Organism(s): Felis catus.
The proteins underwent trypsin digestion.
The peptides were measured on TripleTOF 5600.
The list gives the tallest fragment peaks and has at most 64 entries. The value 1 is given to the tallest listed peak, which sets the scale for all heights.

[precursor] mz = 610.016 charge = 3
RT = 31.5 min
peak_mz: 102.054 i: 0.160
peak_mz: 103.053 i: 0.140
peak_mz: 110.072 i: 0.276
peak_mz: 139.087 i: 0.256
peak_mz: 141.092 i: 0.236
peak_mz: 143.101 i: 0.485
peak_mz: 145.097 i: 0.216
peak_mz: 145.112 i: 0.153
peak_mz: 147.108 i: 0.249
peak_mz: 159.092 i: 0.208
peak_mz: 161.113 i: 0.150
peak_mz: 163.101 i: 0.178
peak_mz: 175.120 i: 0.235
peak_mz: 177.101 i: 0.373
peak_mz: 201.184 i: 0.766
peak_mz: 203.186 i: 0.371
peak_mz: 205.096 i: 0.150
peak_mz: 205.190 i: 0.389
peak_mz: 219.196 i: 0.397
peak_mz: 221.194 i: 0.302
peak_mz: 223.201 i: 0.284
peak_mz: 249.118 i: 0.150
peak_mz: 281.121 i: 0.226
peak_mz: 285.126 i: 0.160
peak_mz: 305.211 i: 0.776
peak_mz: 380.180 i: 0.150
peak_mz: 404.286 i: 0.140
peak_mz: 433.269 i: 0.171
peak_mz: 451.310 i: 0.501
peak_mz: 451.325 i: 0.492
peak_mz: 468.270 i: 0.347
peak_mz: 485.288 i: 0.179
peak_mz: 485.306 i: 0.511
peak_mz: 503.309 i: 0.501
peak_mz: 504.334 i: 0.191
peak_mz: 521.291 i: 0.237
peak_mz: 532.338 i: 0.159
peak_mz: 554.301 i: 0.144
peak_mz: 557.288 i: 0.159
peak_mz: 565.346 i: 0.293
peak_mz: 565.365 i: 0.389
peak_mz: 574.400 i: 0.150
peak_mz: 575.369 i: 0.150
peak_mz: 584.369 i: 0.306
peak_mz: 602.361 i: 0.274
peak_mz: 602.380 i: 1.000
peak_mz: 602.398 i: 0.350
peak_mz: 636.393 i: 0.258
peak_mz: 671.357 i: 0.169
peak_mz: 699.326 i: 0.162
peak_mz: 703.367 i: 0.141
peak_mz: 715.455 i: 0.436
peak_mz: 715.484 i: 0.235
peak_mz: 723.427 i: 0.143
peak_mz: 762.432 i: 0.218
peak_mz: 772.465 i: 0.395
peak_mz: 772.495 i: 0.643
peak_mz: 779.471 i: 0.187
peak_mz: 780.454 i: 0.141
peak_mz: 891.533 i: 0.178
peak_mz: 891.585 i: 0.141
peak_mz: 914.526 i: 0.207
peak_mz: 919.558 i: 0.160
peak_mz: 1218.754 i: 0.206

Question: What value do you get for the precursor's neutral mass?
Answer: With 1.00728 as the proton mass, (m/z − 1.00728) × 3 = 1827.026 Da.

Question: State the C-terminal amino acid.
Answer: It is lysine (K).

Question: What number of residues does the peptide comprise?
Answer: 12 residues.

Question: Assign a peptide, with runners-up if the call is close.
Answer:
1. [iTRAQ8plex]-PTVLGFEGSANK[iTRAQ8plex] | very strong, 99%

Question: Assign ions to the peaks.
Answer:
* 102.05 = imm(E)
* 305.21 = intact tag
* 451.33 = y1
* 485.31 = b2-H2O
* 503.31 = b2
* 557.29 = y8^2
* 565.37 = y2
* 584.37 = b3-H2O
* 602.38 = b3
* 636.39 = y3
* 715.46 = b4
* 723.43 = y4
* 762.43 = y5-H2O
* 772.50 = b5
* 780.45 = y5
* 914.53 = p^2
* 919.56 = b6